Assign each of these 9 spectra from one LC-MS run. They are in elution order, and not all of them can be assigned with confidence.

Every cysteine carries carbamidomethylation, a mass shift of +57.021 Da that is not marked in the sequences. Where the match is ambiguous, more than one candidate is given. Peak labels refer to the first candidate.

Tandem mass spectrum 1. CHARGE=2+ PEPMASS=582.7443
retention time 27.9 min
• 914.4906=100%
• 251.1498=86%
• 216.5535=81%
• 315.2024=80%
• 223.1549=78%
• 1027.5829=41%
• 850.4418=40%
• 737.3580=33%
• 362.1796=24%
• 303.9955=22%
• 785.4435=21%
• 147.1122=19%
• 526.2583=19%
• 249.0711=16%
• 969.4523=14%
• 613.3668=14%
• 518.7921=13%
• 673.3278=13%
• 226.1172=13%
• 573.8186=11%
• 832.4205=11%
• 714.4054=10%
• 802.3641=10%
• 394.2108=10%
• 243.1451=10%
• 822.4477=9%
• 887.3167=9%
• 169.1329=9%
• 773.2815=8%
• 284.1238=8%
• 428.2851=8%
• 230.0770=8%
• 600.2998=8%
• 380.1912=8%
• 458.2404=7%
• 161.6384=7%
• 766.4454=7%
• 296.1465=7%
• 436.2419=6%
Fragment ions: 526.2583 b5, 249.0711 y2, 673.3278 b6, 226.1172 b2-NH3, 802.3641 b7, 394.2108 b4-NH3, 243.1451 b2
Hits:
#1 KNPADFENDD (90%)
Precursor error: +0.8 ppm; Explained intensity: 10%; Backbone bonds with an ion: 5 of 9; Precursor neutral mass: 1163.474 Da; Residues the ladder does not order: K1-N2, P3-D5
Probably co-isolated: HLEATGQLPAK, charge 2, m/z 582.82; its peaks: 147.1122 y1, 251.1498 b2, 315.2024 y3, 380.1912 b3, 428.2851 y4, 613.3668 y6, 737.3580 b7, 785.4435 y8, 850.4418 b8, 914.4906 y9

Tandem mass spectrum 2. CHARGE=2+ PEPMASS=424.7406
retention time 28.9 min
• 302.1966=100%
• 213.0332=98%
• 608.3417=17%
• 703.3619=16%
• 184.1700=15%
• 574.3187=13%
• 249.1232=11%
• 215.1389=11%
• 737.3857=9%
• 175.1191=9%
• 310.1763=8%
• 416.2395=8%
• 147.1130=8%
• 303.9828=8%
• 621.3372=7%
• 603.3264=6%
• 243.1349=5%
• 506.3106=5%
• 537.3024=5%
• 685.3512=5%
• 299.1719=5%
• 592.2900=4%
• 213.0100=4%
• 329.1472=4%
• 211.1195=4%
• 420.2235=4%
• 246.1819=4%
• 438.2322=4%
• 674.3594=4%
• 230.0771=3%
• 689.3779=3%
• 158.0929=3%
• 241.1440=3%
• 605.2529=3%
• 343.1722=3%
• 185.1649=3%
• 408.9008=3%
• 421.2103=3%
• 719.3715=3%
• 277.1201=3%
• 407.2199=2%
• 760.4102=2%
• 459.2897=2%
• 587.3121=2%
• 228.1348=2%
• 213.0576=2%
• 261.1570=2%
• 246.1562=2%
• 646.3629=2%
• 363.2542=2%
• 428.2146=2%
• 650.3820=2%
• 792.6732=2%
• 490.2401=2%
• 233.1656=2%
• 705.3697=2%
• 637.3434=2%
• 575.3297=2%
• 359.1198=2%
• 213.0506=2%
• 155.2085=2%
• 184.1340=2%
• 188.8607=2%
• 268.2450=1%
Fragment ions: 175.1191 y1, 621.3372 y5, 603.3264 b5, 506.3106 y4, 211.1195 b2-NH3, 674.3594 b6, 158.0929 y1-NH3, 343.1722 b3, 760.4102 y6-NH3, 246.1562 y2, 646.3629 a6, 490.2401 b4, 575.3297 a5
Hits:
#1 ARDFLAR (90%)
Precursor error: +0.2 ppm; Explained intensity: 11%; Backbone bonds with an ion: 5 of 6; Precursor neutral mass: 847.467 Da; Residues the ladder does not order: A1-R2
Probably co-isolated: FEDNVVK, charge 2, m/z 425.72; its peaks: 147.1130 y1, 246.1819 y2, 277.1201 b2, 459.2897 y4, 574.3187 y5, 605.2529 b5, 703.3619 y6

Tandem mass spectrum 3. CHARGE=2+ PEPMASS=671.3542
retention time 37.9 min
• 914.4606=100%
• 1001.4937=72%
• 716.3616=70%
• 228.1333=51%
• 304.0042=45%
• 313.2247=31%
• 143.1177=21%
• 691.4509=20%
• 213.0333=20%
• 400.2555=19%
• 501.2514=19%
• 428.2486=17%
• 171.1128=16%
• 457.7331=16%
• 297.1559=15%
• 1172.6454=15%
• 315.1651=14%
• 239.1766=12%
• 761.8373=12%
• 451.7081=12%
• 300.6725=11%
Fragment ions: 914.4606 y8, 1001.4937 y9, 716.3616 y6, 228.1333 b3, 143.1177 a2, 400.2555 a5, 501.2514 y9^2, 428.2486 b5, 171.1128 b2, 457.7331 y8^2
Hits:
#1 GLGLSPTPEQQSK (90%)
Precursor error: +0.2 ppm; Explained intensity: 66%; Backbone bonds with an ion: 5 of 12; Precursor neutral mass: 1340.694 Da; Residues the ladder does not order: G1-L2, P6-T7, P8-K13

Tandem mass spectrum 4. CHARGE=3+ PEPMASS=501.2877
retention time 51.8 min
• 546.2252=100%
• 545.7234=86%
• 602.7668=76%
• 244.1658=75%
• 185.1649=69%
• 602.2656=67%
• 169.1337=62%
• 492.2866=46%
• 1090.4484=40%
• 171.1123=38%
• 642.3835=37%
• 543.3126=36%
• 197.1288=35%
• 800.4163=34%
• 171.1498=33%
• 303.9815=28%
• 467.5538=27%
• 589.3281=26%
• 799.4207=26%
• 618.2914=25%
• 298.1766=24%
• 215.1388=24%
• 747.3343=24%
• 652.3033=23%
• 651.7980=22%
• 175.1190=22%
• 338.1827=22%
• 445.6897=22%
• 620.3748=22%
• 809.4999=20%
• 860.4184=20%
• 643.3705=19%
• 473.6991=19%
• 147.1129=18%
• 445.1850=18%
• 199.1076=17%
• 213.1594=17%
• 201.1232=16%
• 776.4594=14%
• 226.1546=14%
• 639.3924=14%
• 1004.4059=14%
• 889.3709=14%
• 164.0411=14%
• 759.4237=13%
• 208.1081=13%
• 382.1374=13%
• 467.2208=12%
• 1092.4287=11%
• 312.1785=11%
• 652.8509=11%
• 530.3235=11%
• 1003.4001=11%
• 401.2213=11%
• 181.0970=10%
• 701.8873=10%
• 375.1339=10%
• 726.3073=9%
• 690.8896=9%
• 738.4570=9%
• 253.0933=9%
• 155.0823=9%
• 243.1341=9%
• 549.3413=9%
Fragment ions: 171.1498 a2, 175.1190 y1, 338.1827 b6-H2O^2, 809.4999 y7, 639.3924 y5, 530.3235 y9^2, 701.8873 y12^2, 738.4570 y6
Hits:
#1 VVEDHLAVHTLIR (90%)
Precursor error: +0.0 ppm; Explained intensity: 9%; Backbone bonds with an ion: 6 of 12; Precursor neutral mass: 1500.841 Da; Residues the ladder does not order: V2-D4, H5-L6, H9-I12

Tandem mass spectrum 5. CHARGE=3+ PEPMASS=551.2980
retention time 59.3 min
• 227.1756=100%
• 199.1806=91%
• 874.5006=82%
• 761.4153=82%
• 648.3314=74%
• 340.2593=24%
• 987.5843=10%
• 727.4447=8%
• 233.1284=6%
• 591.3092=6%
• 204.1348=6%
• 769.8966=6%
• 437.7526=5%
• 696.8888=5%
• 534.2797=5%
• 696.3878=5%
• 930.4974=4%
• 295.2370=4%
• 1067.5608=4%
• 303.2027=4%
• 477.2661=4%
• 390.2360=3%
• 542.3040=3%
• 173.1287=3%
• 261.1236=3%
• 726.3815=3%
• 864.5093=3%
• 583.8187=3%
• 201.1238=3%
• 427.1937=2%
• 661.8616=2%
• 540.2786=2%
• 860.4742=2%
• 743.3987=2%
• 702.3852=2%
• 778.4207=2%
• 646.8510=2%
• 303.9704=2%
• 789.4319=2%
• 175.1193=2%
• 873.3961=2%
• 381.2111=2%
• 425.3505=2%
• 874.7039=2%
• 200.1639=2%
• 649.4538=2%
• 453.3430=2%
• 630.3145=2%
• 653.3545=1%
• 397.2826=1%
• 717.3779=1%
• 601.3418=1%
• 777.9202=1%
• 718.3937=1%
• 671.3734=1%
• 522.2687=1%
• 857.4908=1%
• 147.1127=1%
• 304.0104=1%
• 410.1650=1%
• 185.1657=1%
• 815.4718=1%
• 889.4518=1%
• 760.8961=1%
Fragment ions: 769.8966 y14^2, 534.2797 y9^2, 930.4974 y8, 1067.5608 y9, 173.1287 a2, 726.3815 y13^2, 583.8187 y10^2, 201.1238 b2, 661.8616 y12^2, 702.3852 y6, 175.1193 y1, 653.3545 y12-NH3^2, 717.3779 y13-H2O^2, 601.3418 y5, 815.4718 y7, 760.8961 y14-H2O^2
Hits:
#1 LSEGVVHDLTNAQIR (90%)
Precursor error: +2.0 ppm; Explained intensity: 7%; Backbone bonds with an ion: 10 of 14; Precursor neutral mass: 1650.872 Da; Residues the ladder does not order: G4-V5, N11-I14

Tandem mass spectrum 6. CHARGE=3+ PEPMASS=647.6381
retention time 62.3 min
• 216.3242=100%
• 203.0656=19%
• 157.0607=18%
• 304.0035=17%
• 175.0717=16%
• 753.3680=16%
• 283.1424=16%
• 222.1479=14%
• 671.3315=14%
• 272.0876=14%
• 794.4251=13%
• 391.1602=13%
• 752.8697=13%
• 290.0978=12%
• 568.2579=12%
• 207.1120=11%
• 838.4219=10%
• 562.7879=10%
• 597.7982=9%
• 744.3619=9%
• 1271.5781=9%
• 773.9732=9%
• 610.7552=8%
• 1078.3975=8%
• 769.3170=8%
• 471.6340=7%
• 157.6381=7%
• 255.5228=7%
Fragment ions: 203.0656 b2, 175.0717 a2, 753.3680 y12^2 M+1, 671.3315 y11^2, 272.0876 b3-H2O, 794.4251 y6, 752.8697 y12^2, 290.0978 b3, 568.2579 y4, 597.7982 y10^2, 744.3619 y12-NH3^2
Hits:
#1 SDSFYFANNTLIM[Oxidation]HHK (90%)
Precursor error: +1.9 ppm; Explained intensity: 35%; Backbone bonds with an ion: 7 of 15; Precursor neutral mass: 1939.892 Da; Residues the ladder does not order: S1-D2, A7-T10, M13-K16

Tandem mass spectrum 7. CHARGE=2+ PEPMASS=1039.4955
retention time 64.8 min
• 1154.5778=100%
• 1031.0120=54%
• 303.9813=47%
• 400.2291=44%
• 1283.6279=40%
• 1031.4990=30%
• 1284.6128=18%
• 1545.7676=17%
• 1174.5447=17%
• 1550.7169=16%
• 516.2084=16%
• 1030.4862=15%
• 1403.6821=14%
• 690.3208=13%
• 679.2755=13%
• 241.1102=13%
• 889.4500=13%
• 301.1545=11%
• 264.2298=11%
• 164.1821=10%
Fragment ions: 1154.5778 y11, 400.2291 y3, 1283.6279 y12, 1545.7676 y14, 516.2084 b4-NH3, 1030.4862 precursor-H2O^2, 679.2755 b5-NH3
Hits:
#1 QFQEYVEPGSDLDAVPQR (60%)
#2 something unlisted (40%)
Precursor neutral mass: 2076.976 Da

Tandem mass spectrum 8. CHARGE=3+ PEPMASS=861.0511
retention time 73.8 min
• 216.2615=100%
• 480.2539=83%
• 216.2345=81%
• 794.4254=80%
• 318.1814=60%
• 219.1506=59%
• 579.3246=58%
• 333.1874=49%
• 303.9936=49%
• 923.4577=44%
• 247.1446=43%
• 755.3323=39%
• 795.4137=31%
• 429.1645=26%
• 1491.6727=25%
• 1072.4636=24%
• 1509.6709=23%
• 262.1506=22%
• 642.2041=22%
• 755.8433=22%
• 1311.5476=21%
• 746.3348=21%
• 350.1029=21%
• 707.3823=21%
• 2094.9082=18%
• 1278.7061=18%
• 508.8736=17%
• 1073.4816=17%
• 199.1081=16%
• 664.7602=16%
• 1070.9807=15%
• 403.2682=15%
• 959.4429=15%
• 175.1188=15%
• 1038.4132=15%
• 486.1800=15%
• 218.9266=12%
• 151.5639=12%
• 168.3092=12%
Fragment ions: 480.2539 y4, 318.1814 b3, 219.1506 a2, 579.3246 y5, 333.1874 y3, 923.4577 y8, 247.1446 b2, 429.1645 internal PTDD, 1491.6727 y14-H2O, 1072.4636 b9, 1509.6709 y14, 262.1506 y2, 746.3348 y14-H2O^2, 350.1029 internal SDM[Oxidation], 707.3823 y6, 199.1081 internal PT, 175.1188 y1, 486.1800 internal PTDDG
Hits:
#1 FVAISDM[Oxidation]YEPTDDGTESQVFASR (99%)
Precursor error: -0.4 ppm; Explained intensity: 50%; Backbone bonds with an ion: 10 of 22; Precursor neutral mass: 2580.131 Da; Residues the ladder does not order: F1-V2, I4-E9, P10-T15, E16-S17

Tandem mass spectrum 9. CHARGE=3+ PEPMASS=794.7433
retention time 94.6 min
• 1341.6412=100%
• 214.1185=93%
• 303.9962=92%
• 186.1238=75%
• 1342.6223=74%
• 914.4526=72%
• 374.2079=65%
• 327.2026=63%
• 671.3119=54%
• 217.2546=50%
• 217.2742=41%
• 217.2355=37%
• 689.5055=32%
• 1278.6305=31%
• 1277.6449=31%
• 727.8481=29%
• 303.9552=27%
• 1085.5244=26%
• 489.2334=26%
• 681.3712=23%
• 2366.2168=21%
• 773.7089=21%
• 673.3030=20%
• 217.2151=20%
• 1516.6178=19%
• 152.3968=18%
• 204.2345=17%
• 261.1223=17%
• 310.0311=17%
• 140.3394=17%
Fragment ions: 214.1185 b2, 186.1238 a2, 914.4526 y17^2, 374.2079 internal PYL, 327.2026 b3, 671.3119 y13^2, 727.8481 y14^2, 489.2334 internal LDPY
Hits:
#1 NVLLDPYLLPGGGAVEM[Oxidation]EVSHR (60%)
#2 something unlisted (40%)
Precursor neutral mass: 2381.208 Da

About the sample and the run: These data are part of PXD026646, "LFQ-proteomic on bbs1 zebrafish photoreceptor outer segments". The sample material stems from Danio rerio. Study of the role of Bbs1/BBSome in zebrafish photoreceptor outer segment protein composition. Outer segments were mechanically isolated and sucrose-gradient enriched from adult (5 month) zygotic bbs1 mutants and wild-type sibling controls (4 pooled samples each) and analysed by label-free quantitative proteomics. The sample: material: photoreceptor outer segments (retina); genotype: bbs1 knockout; time: adult, 5 months; extract: sucrose gradient enriched outer segments. Enzyme: trypsin. Instrument = Q Exactive HF; fragmentation = HCD.